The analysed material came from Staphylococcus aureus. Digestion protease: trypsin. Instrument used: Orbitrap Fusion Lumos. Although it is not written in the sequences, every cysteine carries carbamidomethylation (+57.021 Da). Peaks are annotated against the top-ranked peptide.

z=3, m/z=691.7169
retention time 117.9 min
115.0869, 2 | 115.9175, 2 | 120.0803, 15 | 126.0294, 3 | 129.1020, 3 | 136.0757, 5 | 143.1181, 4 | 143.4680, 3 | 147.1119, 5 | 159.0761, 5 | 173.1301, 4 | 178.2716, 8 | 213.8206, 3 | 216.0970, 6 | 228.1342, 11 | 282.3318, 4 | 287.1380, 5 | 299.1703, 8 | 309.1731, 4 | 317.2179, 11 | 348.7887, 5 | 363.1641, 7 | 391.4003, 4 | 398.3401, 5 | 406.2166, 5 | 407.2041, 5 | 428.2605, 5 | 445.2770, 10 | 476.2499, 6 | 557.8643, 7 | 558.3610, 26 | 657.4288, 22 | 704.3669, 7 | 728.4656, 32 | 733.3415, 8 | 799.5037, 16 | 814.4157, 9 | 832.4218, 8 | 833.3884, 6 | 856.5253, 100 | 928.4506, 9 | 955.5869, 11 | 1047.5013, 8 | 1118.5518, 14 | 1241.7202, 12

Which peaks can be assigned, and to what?
y1 147.1119 | y3 317.2179 | y4 445.2770 | y5 558.3610 | y6 657.4288 | y7 728.4656 | y8 799.5037 | y9 856.5253 | y10 955.5869 | y14 1241.7202 | b2 159.0761 | b4 363.1641 | b5 476.2499 | b8 832.4218 | b11 1047.5013 | b12 1118.5518 | y1-H2O 129.1020 | b8-H2O 814.4157 | int TGG 216.0970 | int QV 228.1342 | int LQG 299.1703 | F immonium 120.0803

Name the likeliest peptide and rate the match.
SAFGIEQVTGGAVGAAVLQGIK
Conf.: confident

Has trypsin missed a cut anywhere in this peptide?
No site was missed.

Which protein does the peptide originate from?
Na(+)-linked D-alanine glycine permease (SAMEA2078260_01793, A0A6H4T5Q7), residues 254 to 275 (other genes whose proteins hold it: 8).